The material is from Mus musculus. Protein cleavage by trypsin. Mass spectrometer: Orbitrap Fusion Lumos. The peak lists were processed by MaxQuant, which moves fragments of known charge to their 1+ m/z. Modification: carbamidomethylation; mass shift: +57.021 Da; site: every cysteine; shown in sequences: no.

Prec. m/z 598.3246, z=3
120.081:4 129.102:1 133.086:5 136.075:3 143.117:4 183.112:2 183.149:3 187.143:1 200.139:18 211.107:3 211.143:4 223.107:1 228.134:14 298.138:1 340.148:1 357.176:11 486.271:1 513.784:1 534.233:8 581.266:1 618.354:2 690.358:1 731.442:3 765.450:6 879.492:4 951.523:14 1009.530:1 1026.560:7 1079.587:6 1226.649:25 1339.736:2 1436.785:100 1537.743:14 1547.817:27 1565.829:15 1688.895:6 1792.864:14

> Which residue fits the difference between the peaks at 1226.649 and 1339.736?
Gap 113.087: leucine or isoleucine (L/I), residue mass 113.084.

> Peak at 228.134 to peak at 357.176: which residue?
The distance between the peaks is 129.042, which fits the residue mass of glutamate (E), 129.043.

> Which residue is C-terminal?
The residue is arginine (R).

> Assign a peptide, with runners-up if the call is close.
NLEPIFQGYIDSLKR
Est. probability: 99%

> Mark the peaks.
y12 1436.785; y13-H2O 1547.817; y10 1226.649; a2 200.139; y13 1565.829; b2 228.134; y8 951.523; b3 357.176; y9 1079.587; imm F 120.081; internal PI 211.143; b2-NH3 211.107; internal PI-CO 183.149; imm Y 136.075; y6 731.442; y11 1339.736; y5 618.354; b3-NH3 340.148; internal PIFQ 486.271

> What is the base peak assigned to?
Ion: y12. m/z: 1436.785. Corresponds to the last 12 residues (PIFQGYIDSLKR), charge 1+.

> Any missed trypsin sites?
1, C-terminal to K14.

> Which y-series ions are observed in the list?
y5, y6, y8, y9, y10, y11, y12 and y13.